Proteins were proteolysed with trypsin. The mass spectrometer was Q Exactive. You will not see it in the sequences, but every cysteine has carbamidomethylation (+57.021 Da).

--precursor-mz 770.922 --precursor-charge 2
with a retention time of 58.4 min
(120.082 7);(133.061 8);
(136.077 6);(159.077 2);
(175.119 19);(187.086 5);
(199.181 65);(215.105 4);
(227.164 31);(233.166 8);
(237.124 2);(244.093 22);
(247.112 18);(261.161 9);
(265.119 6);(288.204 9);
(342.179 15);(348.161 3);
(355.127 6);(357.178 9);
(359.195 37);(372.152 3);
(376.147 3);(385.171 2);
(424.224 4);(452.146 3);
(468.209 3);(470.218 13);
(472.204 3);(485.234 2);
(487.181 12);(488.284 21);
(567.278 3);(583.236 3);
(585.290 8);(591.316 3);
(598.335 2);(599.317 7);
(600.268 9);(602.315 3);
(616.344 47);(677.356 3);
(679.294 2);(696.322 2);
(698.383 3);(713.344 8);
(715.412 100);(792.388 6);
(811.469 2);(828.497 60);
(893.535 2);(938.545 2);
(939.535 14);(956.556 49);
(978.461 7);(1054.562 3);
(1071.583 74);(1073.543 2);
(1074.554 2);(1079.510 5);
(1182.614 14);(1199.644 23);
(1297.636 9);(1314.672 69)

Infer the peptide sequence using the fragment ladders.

From precursor m/z 770.922 and charge 2+, the neutral mass comes to 1539.829 Da.

y ladder, read from the C-terminal end, beginning with water plus a proton (19.018):
y1 175.119: +156.101 = R
y2 288.204: +113.085 = L/I
y4 488.284: +200.080 = a gap, perhaps A + E
y5 616.344: +128.060 = Q
y6 715.412: +99.068 = V
y7 828.497: +113.085 = L/I
y8 956.556: +128.059 = Q
y9 1071.583: +115.027 = D
y10 1199.644: +128.061 = Q
y11 1314.672: +115.028 = D
The last y ion falls 226.16 short of MH+, which corresponds to possibly L/I + L/I

b-ion series, N-terminus onward, starting at 1.007 (a proton):
b 585.290: +584.283 = an unread stretch
b 713.344: +128.054 = Q
b 1182.614: +469.270 = an unread stretch
Going from the last b ion to the whole peptide (MH+ minus water): 340.21 = an unread stretch

Between the cleavages of b 1182.614 and y 488.284, by the precursor mass: 129.05 = E
Between the cleavages of b 1182.614 and y 288.204, by the precursor mass: 71.03 = A

Combined: {226.16}DQDQLVQEALR. These steps give only the mass of each gap. L is written for L/I.

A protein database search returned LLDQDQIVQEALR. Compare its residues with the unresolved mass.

226.16 Da is LL, whose residues add up to 226.168.
The peptide's calculated mass is 1539.826 Da.

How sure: confident
Peak assignments: y1 = 175.119, y2 = 288.204, y4 = 488.284, y5 = 616.344, y6 = 715.412, y7 = 828.497, y8 = 956.556, y9 = 1071.583, y10 = 1199.644, y11 = 1314.672, b5 = 585.290, b6 = 713.344, b10 = 1182.614, y5-H2O = 598.335, y5-NH3 = 599.317, y6-NH3 = 698.383, y7-NH3 = 811.469, y8-H2O = 938.545, y8-NH3 = 939.535, y9-NH3 = 1054.562, y10-H2O 2+ = 591.316, y11-NH3 = 1297.636, b5-H2O = 567.278, b6-NH3 = 696.322, a2 = 199.181, DQ internal = 244.093, LDQ internal = 357.178, QDQ internal = 372.152, LDQD internal = 472.204, QDQI internal = 485.234, DQDQ internal = 487.181